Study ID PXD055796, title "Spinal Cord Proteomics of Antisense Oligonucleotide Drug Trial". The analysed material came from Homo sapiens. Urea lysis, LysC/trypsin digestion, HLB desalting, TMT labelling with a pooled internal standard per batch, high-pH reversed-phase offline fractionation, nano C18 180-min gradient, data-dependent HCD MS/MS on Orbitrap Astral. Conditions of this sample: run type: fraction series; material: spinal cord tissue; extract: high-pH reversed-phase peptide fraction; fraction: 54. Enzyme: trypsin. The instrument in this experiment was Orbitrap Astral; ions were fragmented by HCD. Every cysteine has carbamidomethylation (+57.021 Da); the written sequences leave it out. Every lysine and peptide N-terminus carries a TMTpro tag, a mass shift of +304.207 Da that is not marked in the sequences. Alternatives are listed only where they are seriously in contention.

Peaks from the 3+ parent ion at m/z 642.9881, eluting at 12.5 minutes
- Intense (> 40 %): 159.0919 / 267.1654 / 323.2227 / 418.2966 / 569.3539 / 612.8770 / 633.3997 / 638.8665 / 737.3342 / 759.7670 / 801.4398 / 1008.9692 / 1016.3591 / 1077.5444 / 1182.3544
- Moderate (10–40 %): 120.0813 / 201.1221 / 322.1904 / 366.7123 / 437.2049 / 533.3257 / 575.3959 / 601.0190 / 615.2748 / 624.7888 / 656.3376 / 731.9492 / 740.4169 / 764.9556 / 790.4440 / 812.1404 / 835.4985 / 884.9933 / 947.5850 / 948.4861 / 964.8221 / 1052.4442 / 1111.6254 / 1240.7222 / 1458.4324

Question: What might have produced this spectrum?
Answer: LDQASEEIWNDFR [0.99]

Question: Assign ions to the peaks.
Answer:
immonium F 120.0813
immonium W 159.0919
y2 322.1904
b1 418.2966
b2 533.3257
y10-H2O++ 624.7888
a3 633.3997
y5 737.3342
b5-H2O 801.4398
b6 948.4861
b7 1077.5444

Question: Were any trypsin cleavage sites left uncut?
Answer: Zero.